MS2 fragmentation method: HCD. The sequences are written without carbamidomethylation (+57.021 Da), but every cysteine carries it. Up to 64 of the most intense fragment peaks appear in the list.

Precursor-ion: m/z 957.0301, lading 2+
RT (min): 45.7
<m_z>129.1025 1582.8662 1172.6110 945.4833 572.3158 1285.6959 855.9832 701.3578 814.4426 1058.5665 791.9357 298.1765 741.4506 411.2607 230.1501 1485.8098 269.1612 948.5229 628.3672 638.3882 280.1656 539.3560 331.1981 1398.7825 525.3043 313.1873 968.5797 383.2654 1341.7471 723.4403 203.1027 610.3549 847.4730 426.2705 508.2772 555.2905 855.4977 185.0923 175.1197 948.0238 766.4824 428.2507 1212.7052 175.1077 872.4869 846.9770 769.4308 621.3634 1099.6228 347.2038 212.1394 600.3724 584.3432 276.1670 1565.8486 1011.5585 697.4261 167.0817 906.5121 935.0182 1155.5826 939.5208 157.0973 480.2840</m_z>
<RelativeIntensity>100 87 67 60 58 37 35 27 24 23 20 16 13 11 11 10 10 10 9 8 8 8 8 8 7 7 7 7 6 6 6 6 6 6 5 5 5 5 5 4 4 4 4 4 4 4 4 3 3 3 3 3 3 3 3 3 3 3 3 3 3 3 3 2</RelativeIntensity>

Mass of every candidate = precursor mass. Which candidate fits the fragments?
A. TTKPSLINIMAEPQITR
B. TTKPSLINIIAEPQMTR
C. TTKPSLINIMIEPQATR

Option C: TTKPSLINIMIEPQATR.

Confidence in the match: 0.99
Peak labels:
m/z 175.1077: a2
m/z 175.1197: y1
m/z 185.0923: b2-H2O
m/z 203.1027: b2
m/z 212.1394: int(TK-H2O)
m/z 230.1501: int(TK)
m/z 276.1670: y2
m/z 280.1656: int(PSL-H2O)
m/z 298.1765: int(PSL)
m/z 313.1873: b3-H2O
m/z 331.1981: b3
m/z 347.2038: y3
m/z 411.2607: int(PSLI)
m/z 426.2705: int(KPSL)
m/z 428.2507: b4
m/z 525.3043: int(PSLIN)
m/z 555.2905: y5-NH3
m/z 572.3158: y5
m/z 600.3724: a6
m/z 610.3549: b6-H2O
m/z 628.3672: b6
m/z 638.3882: int(PSLINI)
m/z 701.3578: y6
m/z 723.4403: b7-H2O
m/z 741.4506: b7
m/z 791.9357: y14++
m/z 814.4426: y7
m/z 846.9770: y15-H2O++
m/z 847.4730: y15-NH3++
m/z 855.4977: b8
m/z 855.9832: y15++
m/z 906.5121: y16++
m/z 945.4833: y8
m/z 948.0238: precursor-H2O++
m/z 948.5229: precursor-NH3++
m/z 968.5797: b9
m/z 1058.5665: y9
m/z 1099.6228: b10
m/z 1155.5826: y10-NH3
m/z 1172.6110: y10
m/z 1212.7052: b11
m/z 1285.6959: y11
m/z 1341.7471: b12
m/z 1398.7825: y12
m/z 1485.8098: y13
m/z 1565.8486: y14-NH3
m/z 1582.8662: y14